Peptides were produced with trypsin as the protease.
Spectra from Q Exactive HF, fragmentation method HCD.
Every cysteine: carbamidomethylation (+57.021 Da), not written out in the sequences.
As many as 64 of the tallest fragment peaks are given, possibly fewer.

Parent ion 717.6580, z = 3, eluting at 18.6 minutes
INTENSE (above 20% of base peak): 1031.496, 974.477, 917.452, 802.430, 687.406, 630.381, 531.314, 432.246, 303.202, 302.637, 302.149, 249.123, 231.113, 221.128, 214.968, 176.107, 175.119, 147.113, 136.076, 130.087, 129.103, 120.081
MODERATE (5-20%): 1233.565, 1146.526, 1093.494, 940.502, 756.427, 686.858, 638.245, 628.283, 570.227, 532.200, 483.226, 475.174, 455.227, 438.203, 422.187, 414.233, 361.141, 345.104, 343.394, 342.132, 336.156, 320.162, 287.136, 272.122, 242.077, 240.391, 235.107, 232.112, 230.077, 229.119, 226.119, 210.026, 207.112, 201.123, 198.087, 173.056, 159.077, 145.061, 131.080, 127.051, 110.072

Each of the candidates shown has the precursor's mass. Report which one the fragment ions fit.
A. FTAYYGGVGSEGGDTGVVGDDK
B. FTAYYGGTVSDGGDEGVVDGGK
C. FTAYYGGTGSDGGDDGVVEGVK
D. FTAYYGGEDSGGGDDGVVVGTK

Choose C, FTAYYGGTGSDGGDDGVVEGVK. Matching b and y ions: 4 for A, 6 for B, 15 for C and 4 for D.

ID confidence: secure, 99%
Peak assignments:
mz,ion
120.081,Imm-F
127.051,int GS-H2O
129.103,y_1-H2O
130.087,y_1-NH3
131.080,int GT-CO
136.076,Imm-Y
145.061,int GS
147.113,y_1
159.077,int GT
173.056,int DG
201.123,int VE-CO
207.112,int AY-CO
221.128,a_2
229.119,int VE
230.077,int DGG
231.113,b_2-H2O
235.107,int AY
249.123,b_2
272.122,int DGV
302.149,b_3-H2O
303.202,y_3
320.162,b_3
336.156,int TAY
345.104,int DGGD
414.233,y_4-H2O
432.246,y_4
455.227,a_4
483.226,b_4
531.314,y_5
628.283,b_5-H2O
630.381,y_6
687.406,y_7
802.430,y_8
917.452,y_9
974.477,y_10
1031.496,y_11
1146.526,y_12
1233.565,y_13